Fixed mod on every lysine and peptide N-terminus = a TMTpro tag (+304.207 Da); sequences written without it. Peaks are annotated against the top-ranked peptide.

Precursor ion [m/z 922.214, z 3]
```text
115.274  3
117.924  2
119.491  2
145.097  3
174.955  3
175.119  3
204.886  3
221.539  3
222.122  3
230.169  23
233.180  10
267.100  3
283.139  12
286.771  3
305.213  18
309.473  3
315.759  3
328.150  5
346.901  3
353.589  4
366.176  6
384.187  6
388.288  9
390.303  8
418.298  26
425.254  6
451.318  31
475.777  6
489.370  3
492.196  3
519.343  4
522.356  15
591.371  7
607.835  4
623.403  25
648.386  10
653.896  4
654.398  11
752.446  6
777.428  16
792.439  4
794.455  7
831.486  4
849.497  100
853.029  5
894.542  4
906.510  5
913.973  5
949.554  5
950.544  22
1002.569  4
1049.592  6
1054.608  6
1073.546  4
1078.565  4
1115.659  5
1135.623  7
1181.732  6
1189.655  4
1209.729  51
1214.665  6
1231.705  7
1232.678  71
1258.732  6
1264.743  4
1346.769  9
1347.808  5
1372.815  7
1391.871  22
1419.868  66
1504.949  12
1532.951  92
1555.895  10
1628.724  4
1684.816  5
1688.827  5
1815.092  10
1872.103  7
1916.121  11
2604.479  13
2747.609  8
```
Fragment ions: y1 (451.318) | y2 (522.356) | y3 (623.403) | y4 (752.446) | y5 (849.497) | y5(2+) (425.254) | y6 (950.544) | y6(2+) (475.777) | y8 (1135.623) | y9 (1232.678) | y12 (1555.895) | b1 (418.298) | b2 (519.343) | b3 (648.386) | b4 (777.428) | b5 (1209.729) | b6(2+) (653.896) | b7 (1419.868) | b8 (1532.951) | b11 (1815.092) | b12 (1916.121) | y5-H2O (831.486) | y9-H2O (1214.665) | y9-H2O(2+) (607.835) | b12-H2O(2+) (949.554) | a1 (390.303) | a5 (1181.732) | a7 (1391.871) | a8 (1504.949) | PGQ internal (283.139) | TPE internal (328.150) | PGQT internal (384.187) | TEEK internal (792.439) | intact tag (305.213)
Assignment: ITEEKPLLPGQTPETAK
Confidence in the match: 0.99
Mods: only the fixed ones
Chemical formula: C106[13C]21H213N23[15N]6O37
Theoretical neutral mass: 2763.6204 Da
Backbone bonds with an ion: 15 of 16
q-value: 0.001
Specificity: one end was not made by the enzyme

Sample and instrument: organism=Mus musculus. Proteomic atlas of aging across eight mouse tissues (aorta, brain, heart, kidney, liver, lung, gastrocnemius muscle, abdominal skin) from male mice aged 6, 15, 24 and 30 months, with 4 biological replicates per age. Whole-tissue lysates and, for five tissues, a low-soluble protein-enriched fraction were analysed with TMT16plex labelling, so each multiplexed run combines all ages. Conditions of this sample: strain: C57BL/6J; genotype: wild type; mixed in run: ages 6, 15, 24 and 30 months. Digestion enzyme: trypsin. For these measurements the instrument was Orbitrap Fusion Lumos.